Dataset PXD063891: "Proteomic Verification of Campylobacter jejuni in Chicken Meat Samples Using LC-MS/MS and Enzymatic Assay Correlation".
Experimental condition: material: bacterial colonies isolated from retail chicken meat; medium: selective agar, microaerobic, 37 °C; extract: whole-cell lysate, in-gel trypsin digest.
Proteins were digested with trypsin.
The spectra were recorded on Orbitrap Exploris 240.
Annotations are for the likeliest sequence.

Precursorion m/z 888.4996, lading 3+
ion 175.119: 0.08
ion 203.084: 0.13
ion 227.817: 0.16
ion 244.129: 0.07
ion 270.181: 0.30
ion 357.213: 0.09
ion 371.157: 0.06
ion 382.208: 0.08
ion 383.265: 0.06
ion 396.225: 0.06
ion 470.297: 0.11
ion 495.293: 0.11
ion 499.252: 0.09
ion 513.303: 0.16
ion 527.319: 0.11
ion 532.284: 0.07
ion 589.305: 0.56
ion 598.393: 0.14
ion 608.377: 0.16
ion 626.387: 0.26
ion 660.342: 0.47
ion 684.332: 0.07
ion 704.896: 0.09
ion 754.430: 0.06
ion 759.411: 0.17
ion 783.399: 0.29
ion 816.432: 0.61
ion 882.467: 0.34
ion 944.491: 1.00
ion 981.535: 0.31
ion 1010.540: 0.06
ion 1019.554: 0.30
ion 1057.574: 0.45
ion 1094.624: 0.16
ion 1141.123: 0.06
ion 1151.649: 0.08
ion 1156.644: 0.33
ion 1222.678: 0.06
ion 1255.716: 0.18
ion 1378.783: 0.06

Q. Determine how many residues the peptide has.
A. Residues: 29.

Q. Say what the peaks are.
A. 175.119 = y1, 532.284 = y5, 589.305 = y6, 660.342 = y7, 759.411 = y8, 816.432 = y9, 944.491 = y11, 1057.574 = y12, 1156.644 = y13, 1255.716 = y14, 1019.554 = y22++, 1141.123 = y25++, 270.181 = b3, 383.265 = b4, 470.297 = b5, 527.319 = b6, 626.387 = b7, 704.896 = b15++, 754.430 = b16++, 608.377 = b7-H2O, 598.393 = a7, 244.129 = internal DK, 357.213 = internal LSGV, 371.157 = internal PGTD, 499.252 = internal PGTDK

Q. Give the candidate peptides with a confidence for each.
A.
1. GVLLSGVPGTDKANVVVIGAGVAGTNAAR (99%)